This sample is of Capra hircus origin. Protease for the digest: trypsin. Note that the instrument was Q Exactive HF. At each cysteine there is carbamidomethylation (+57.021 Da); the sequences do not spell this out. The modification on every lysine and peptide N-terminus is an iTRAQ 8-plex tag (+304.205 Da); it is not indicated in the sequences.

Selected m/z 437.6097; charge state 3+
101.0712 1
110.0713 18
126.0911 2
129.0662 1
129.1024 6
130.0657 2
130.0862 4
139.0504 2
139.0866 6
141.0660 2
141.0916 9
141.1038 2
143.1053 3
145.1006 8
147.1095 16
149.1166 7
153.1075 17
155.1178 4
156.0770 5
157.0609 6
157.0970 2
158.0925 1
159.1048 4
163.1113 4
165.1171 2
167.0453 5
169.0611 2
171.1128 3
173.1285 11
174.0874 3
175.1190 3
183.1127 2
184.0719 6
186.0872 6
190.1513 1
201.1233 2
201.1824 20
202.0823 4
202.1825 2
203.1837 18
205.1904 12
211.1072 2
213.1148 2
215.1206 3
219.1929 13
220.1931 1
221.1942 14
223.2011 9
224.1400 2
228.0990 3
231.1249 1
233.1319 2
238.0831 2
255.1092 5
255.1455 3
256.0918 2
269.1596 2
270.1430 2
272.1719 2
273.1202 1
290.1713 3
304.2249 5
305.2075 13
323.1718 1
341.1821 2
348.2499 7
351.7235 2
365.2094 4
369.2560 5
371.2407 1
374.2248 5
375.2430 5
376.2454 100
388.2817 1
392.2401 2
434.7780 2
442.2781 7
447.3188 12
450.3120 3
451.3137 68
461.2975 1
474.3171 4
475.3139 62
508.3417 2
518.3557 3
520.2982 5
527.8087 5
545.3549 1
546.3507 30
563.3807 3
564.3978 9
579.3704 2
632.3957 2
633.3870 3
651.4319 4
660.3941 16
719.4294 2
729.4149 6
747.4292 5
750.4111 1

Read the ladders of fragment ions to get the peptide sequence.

Precursor: m/z 437.6097; charge: 3+; neutral mass: 1309.807 Da.

From a start of water plus a proton (19.018), the y ions read from the C-terminal end:
y1 451.3137: +432.2959 = K(+304.21)
y2 564.3978: +113.0841 = L/I
y3 651.4319: +87.0341 = S
Between the last y ion and the whole peptide (MH+): 659.38 = an unresolved gap

b ladder, read from the N-terminal end, beginning with a proton (1.007):
b1 376.2454: +375.2381 = A with the terminal +304.21
b2 475.3139: +99.0685 = V
b3 546.3507: +71.0368 = A
b4 660.3941: +114.0434 = N
b5 747.4292: +87.0351 = S
What remains between the final b ion and the whole peptide (MH+, less water)? 545.37 = possibly K(+304.21) + L/I (order not shown)

The peptide AVANSLK is the match, with a theoretical mass of 1309.818 Da. The mass differences alone cannot distinguish L from I.

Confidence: almost certain, 99%
Fragment assignments: {"int AN-CO": 158.0925, "int VA": 171.1128, "int SL-CO": 173.1285, "int NS-CO": 174.0874, "int SL-H2O": 183.1127, "int NS-H2O": 184.0719, "int AN": 186.0872, "int SL": 201.1233, "int NS": 202.0823, "whole tag": 305.2075, "a1": 348.2499, "b1": 376.2454, "a2": 447.3188, "y1": 451.3137, "b2": 475.3139, "a3": 518.3557, "b3": 546.3507, "y2": 564.3978, "a4": 632.3957, "y3": 651.4319, "b4": 660.3941, "a5": 719.4294, "b5-H2O": 729.4149, "b5": 747.4292}